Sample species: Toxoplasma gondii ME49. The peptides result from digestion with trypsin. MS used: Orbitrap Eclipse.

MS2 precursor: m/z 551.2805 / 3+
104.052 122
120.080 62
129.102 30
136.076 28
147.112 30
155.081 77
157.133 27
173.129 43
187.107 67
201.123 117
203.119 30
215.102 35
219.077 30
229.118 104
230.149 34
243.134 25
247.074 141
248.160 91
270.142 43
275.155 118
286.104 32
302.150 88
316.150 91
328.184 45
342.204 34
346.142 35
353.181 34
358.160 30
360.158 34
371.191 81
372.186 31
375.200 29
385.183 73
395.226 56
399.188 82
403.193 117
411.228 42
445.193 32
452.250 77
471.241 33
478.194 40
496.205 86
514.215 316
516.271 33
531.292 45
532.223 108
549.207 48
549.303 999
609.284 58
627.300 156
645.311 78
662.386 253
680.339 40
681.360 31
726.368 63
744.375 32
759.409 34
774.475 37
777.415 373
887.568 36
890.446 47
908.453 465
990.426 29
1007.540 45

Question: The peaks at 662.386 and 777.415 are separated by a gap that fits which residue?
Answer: The match is aspartate (D): gap 115.029, residue mass 115.027.

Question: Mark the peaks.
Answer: 147.11 = y1 | 248.16 = y2 | 395.23 = y3 | 452.25 = y4 | 549.30 = y5 | 275.16 = y5^2 | 662.39 = y6 | 777.42 = y7 | 908.45 = y8 | 532.22 = b5 | 645.31 = b6 | 744.38 = b7 | 129.10 = y1-18 | 230.15 = y2-18 | 531.29 = y5-18 | 759.41 = y7-18 | 890.45 = y8-18 | 286.10 = b3-18 | 399.19 = b4-18 | 514.22 = b5-18 | 627.30 = b6-18 | 726.37 = b7-18 | 155.08 = internal-PG | 173.13 = internal-SI-28 | 201.12 = internal-SI | 219.08 = internal-MD-28 | 229.12 = internal-ID | 247.07 = internal-MD | 302.15 = internal-PGF | 316.15 = internal-SID | 328.18 = internal-DLV | 342.20 = internal-IDL | 346.14 = internal-VMD | 360.16 = internal-MDL | 104.05 = imm M | 120.08 = imm F

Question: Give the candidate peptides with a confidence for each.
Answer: ESSIDLVMDLPGFTK
Probability: 0.99